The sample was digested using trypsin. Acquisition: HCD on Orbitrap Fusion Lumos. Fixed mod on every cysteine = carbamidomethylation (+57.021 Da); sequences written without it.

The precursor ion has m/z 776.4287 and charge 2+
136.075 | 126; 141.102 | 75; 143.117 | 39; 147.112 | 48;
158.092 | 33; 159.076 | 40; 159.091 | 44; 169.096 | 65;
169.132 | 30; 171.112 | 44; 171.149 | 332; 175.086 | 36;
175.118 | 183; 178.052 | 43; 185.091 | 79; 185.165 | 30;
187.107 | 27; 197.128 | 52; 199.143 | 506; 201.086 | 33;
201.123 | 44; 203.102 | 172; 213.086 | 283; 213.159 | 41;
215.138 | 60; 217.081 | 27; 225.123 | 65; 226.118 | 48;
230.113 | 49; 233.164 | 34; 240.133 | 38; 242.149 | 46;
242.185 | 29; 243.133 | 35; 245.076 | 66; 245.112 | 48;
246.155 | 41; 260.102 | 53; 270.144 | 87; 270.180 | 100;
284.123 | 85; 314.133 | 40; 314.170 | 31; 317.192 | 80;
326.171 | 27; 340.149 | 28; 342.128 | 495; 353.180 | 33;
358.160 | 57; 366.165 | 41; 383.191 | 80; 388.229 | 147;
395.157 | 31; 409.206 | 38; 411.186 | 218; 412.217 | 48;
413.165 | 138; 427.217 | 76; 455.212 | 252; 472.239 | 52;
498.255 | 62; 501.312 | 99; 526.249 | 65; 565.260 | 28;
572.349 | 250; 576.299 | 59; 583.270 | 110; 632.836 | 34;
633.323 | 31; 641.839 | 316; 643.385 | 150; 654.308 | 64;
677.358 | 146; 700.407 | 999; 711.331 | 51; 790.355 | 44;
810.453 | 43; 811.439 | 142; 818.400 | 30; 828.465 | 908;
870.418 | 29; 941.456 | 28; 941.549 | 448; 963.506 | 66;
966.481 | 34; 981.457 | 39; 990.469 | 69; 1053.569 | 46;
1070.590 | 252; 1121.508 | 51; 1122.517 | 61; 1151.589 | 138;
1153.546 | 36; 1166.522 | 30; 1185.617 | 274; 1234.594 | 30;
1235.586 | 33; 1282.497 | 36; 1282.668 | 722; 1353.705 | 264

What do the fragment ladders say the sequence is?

In neutral form, the 2+ precursor at m/z 776.4287 has a mass of 1550.843 Da.

y series, reading in from the C-terminus, initial value water plus a proton (19.018):
y1 175.118: +156.100 = R
y2 246.155: +71.037 = A
y3 317.192: +71.037 = A
y4 388.229: +71.037 = A
y5 501.312: +113.083 = L/I
y6 572.349: +71.037 = A
y7 643.385: +71.036 = A
y8 700.407: +57.022 = G
y9 828.465: +128.058 = Q
y10 941.549: +113.084 = L/I
y11 1070.590: +129.041 = E
y12 1185.617: +115.027 = D
y13 1282.668: +97.051 = P
y14 1353.705: +71.037 = A
What is left from the last y ion to MH+: 198.15 = maybe V + V

b ladder as read from the N-terminus, with a proton (1.007) as the base:
b2 199.143: +198.136 = maybe V + V
b3 270.180: +71.037 = A

Partial sequence: <198.136>APDELQGAALAAAR. Any L could be I.

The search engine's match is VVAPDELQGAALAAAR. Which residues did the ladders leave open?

198.136: VV, 198.137 by calculation
Its calculated mass is 1550.842 Da, and the precursor gives 1550.843.

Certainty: 0.99
Explained peaks:
175.118	y1 +R
246.155	y2 +A
317.192	y3 +A
388.229	y4 +A
501.312	y5 +L
572.349	y6 +A
643.385	y7 +A
700.407	y8 +G
828.465	y9 +Q
941.549	y10 +L
1070.590	y11 +E
1185.617	y12 +D
1282.668	y13 +P
641.839	y13++
1353.705	y14 +A
677.358	y14++
199.143	b2 +VV
270.180	b3 +A
158.092	y1-NH3
811.439	y9-NH3
1053.569	y11-NH3
632.836	y13-H2O++
633.323	y13-NH3++
171.149	a2
242.185	a3
141.102	internal AP-CO
143.117	internal VA-CO
169.096	internal AP
171.112	internal VA
185.091	internal PD-CO
213.086	internal PD
215.138	internal EL-CO
217.081	internal DE-CO
225.123	internal EL-H2O
242.149	internal LQ
243.133	internal EL
245.076	internal DE
284.123	internal APD
340.149	internal DEL-H2O
342.128	internal PDE
358.160	internal DEL
383.191	internal VAPD
413.165	internal APDE
455.212	internal PDEL
583.270	internal PDELQ